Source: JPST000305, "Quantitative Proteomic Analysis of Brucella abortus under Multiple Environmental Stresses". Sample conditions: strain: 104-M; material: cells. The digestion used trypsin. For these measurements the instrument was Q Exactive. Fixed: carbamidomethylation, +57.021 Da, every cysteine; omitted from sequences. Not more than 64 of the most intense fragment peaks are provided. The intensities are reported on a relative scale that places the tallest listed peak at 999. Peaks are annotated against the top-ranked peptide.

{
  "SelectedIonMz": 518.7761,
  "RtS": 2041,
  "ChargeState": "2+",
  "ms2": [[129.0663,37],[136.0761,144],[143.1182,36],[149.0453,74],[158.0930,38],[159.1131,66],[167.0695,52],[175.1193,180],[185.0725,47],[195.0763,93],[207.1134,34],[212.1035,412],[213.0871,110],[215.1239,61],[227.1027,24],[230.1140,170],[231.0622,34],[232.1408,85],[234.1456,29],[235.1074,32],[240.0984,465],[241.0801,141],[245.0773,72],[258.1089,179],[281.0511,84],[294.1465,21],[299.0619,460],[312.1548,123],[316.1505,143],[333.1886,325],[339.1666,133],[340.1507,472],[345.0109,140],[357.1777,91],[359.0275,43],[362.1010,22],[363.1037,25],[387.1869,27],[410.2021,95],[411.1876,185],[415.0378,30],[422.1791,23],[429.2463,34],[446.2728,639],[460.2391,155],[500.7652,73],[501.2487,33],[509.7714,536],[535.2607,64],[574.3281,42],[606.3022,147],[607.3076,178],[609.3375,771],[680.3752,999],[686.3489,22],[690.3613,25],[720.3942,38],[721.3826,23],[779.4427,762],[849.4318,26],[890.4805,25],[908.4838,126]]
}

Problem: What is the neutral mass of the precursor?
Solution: First m/z − 1.00728, then × 2: 1035.538 Da.

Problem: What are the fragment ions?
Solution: 136.0761: immonium Y; 158.0930: y1-NH3; 175.1193: y1; 207.1134: AY-CO internal; 215.1239: y4-NH3^2; 230.1140: a2; 232.1408: y2; 235.1074: AY internal; 240.0984: b2-H2O; 241.0801: b2-NH3; 258.1089: b2; 333.1886: y3; 339.1666: b3-H2O; 340.1507: b3-NH3; 357.1777: b3; 410.2021: b4-H2O; 411.1876: b4-NH3; 429.2463: y4-NH3; 446.2728: y4; 509.7714: precursor-H2O^2; 609.3375: y5; 680.3752: y6; 686.3489: b6-H2O; 779.4427: y7; 890.4805: y8-H2O; 908.4838: y8

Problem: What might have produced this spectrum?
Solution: QEVAYLTGR (0.99)

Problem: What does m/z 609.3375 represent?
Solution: m/z 609.3375 is y5: the last 5 residues (YLTGR), charge 1+.

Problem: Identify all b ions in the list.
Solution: b2 and b3.

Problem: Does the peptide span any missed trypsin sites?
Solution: There are none.